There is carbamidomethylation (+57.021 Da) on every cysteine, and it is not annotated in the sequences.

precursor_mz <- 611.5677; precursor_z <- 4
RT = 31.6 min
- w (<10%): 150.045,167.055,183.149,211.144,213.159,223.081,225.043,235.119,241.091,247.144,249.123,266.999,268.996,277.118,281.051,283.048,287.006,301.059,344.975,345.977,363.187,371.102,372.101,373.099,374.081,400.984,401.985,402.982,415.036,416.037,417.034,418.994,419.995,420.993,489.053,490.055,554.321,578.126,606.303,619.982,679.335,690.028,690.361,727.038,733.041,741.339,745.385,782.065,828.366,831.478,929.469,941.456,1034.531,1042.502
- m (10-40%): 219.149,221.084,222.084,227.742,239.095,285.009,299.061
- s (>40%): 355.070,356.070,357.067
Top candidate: VFEPLPHENKPLTLSSYQTDK
Reliability: very likely
Chemical formula: C111H171N27O35
Monoisotopic mass: 2442.2431 Da
Precursor mass error: -0.6 ppm
Matched intensity: 11%
Precursor neutral mass: 2442.242 Da
Order not fixed by the main ion series: P4-L5, P6-L12, S16-Q18, T19-K21
Interpreted peaks:
- 363.187: y3
- 741.339: y6
- 828.366: y7
- 941.456: y8
- 1042.502: y9
- 929.469: y16^2
- 619.982: y16^3
- 1034.531: y18^2
- 690.028: y18^3
- 733.041: y19^3
- 782.065: y20^3
- 247.144: b2
- 219.149: a2
- 690.361: y18^3 13C

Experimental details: Enzymatic digestion was performed using trypsin. Which fragmentation method? HCD.